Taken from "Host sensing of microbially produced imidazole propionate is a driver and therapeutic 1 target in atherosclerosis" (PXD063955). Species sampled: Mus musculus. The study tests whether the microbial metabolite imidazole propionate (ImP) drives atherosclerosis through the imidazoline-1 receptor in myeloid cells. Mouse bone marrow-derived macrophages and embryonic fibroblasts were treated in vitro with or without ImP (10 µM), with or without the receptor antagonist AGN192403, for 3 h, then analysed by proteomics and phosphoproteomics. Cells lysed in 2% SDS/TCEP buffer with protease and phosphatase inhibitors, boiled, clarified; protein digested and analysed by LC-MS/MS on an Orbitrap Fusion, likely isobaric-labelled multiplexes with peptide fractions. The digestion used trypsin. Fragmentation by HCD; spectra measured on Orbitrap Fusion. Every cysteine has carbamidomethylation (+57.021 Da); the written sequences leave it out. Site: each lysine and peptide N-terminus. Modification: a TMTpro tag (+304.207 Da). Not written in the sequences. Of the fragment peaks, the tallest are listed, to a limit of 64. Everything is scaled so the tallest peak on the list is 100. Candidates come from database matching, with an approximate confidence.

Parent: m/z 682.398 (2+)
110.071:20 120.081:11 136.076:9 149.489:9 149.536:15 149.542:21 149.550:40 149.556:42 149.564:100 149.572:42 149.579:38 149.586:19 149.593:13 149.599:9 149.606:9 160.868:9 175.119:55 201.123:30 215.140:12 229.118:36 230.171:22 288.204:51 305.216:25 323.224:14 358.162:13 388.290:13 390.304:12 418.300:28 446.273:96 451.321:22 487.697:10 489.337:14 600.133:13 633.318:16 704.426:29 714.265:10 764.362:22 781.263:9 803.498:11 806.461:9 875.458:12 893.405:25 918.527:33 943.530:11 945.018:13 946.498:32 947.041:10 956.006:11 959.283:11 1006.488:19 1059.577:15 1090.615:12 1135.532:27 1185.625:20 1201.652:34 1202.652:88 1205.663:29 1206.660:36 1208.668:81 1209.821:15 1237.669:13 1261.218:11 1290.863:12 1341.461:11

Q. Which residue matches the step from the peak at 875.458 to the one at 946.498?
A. The residue matching the gap of 71.040 is alanine (A), residue mass 71.037.

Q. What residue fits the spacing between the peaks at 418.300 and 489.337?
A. A difference of 71.037 is observed; it matches alanine (A), residue mass 71.037.

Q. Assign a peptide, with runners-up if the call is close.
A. {"LASAGVDTAVR": 0.99}

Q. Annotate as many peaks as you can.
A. 175.12 is y1 | 305.22 is cleaved tag | 390.30 is a1 | 418.30 is b1 | 446.27 is y4 | 489.34 is b2 | 704.43 is b5 | 803.50 is b6 | 875.46 is y9 | 918.53 is b7 | 946.50 is y10 | 1090.62 is b9

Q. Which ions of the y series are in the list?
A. y1, y4, y9 and y10.

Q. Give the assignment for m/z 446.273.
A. The m/z 446.273 peak is y4, meaning the last 4 residues (TAVR), charge 1+.

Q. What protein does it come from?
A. Chromatin assembly factor 1 subunit B (Chaf1b, Q9D0N7), residues 32 to 42.

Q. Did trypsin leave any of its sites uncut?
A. None were missed.